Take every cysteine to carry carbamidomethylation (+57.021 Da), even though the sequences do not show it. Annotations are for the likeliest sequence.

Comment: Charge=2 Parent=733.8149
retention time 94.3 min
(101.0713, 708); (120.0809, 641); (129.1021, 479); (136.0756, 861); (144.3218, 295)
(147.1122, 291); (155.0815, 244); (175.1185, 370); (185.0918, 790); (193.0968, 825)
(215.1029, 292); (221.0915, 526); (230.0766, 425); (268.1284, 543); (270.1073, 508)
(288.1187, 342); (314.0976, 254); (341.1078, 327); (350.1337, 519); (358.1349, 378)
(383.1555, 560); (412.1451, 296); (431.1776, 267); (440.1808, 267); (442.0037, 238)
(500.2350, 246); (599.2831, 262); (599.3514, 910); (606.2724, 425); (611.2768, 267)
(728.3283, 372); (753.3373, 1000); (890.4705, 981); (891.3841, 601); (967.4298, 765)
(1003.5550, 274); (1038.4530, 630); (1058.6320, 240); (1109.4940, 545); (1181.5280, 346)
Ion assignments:
101.0713	imm Q
120.0809	imm F
129.1021	y1-H2O
136.0756	imm Y
147.1122	y1
230.0766	b2
341.1078	b3-NH3
358.1349	b3
412.1451	b4-NH3
440.1808	internal FYE
599.2831	y5
728.3283	y6
891.3841	y7
1038.4530	y8
1109.4940	y9
Rank 1: DNQAFYEMSSFK (99%)
PTMs: none; Elemental formula: C65H91N15O22S; Mass error: -2.1 ppm; Backbone bonds with an ion: 7 of 11

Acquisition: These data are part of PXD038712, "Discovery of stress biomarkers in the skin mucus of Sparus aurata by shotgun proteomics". The origin of the sample is Sparus aurata. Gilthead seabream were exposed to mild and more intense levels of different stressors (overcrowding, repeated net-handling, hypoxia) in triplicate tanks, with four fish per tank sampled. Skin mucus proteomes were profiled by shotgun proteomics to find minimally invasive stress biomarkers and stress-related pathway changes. The digest was prepared with trypsin. Instrument | Q Exactive.